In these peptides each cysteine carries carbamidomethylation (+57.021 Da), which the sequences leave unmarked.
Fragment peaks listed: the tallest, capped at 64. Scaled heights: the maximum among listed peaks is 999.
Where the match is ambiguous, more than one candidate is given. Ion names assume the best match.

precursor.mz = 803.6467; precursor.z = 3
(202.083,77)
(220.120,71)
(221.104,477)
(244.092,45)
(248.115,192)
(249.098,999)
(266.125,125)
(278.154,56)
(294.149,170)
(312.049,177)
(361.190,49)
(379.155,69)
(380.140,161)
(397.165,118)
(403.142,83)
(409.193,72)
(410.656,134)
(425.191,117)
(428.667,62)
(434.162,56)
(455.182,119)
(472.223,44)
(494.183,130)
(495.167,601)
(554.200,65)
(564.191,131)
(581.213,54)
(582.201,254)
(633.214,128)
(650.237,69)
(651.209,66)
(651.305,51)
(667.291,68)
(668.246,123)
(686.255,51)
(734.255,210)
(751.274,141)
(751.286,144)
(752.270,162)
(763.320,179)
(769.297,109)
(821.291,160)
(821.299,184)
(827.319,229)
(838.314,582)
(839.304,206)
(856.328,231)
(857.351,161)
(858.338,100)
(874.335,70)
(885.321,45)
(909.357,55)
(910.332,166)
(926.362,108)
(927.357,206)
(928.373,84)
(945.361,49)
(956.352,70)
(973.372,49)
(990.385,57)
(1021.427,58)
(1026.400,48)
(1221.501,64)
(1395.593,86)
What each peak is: none
What it could be: unknown
Neutral mass: 2407.918 Da

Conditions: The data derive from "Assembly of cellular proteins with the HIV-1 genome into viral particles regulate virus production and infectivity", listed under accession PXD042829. The sample originates from Homo sapiens. Digested with trypsin. The mass spectrometer was Q Exactive. These are deconvoluted peaks, so an ion of higher charge, the precursor included, can appear at its 1+ m/z.